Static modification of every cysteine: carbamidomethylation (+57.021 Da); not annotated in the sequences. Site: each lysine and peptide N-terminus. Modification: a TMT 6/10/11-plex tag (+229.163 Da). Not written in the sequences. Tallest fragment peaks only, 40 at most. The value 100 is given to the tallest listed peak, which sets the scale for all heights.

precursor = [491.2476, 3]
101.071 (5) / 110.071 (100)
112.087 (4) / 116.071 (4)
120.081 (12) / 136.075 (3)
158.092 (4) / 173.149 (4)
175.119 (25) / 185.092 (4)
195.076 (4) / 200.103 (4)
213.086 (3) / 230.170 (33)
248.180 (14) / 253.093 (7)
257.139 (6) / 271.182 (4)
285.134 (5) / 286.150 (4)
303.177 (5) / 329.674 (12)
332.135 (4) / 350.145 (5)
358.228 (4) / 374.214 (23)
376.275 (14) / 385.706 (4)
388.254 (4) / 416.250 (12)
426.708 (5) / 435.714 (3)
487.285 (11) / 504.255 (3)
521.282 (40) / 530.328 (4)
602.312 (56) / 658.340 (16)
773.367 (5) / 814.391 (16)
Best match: WADPDHFAQR
P(correct): 99%
Intensity explained: 87%
Bonds covered: 9 of 9
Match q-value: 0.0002
Protein: Exostosin-1 (Ext1, P97464)
Residues: 692-701
Species: Mus musculus
Measured neutral mass: 1470.721 Da
Stretches of unproven order: none
Fragment annotation:
101.071 (5) <imm. Q> / 110.071 (100) <imm. H>
112.087 (4) <imm. R-NH3> / 116.071 (4) <unknown>
120.081 (12) <imm. F> / 136.075 (3) <unknown>
158.092 (4) <y1-NH3> / 173.149 (4) <unknown>
175.119 (25) <y1> / 185.092 (4) <internal DP-CO>
195.076 (4) <unknown> / 200.103 (4) <internal AQ>
213.086 (3) <internal DP> / 230.170 (33) <cleaved tag>
248.180 (14) <unknown> / 253.093 (7) <internal DH>
257.139 (6) <internal HF-CO> / 271.182 (4) <unknown>
285.134 (5) <internal HF> / 286.150 (4) <y2-NH3>
303.177 (5) <y2> / 329.674 (12) <y5^2+>
332.135 (4) <unknown> / 350.145 (5) <internal PDH>
358.228 (4) <unknown> / 374.214 (23) <y3>
376.275 (14) <unknown> / 385.706 (4) <unknown>
388.254 (4) <a1> / 416.250 (12) <b1>
426.708 (5) <y7-H2O^2+> / 435.714 (3) <y7^2+>
487.285 (11) <b2> / 504.255 (3) <y4-NH3>
521.282 (40) <y4> / 530.328 (4) <unknown>
602.312 (56) <b3> / 658.340 (16) <y5>
773.367 (5) <y6> / 814.391 (16) <b5>

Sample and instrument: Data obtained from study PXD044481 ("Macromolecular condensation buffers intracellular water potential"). The sample comes from Mus musculus. The sample: material: primary lung fibroblasts; tmt channels: control, hypoosmotic, hyperosmotic, low temperature, high temperature (duplicates) mixed in one run. Proteins were proteolysed with trypsin. Recorded with HCD fragmentation (instrument: Q Exactive).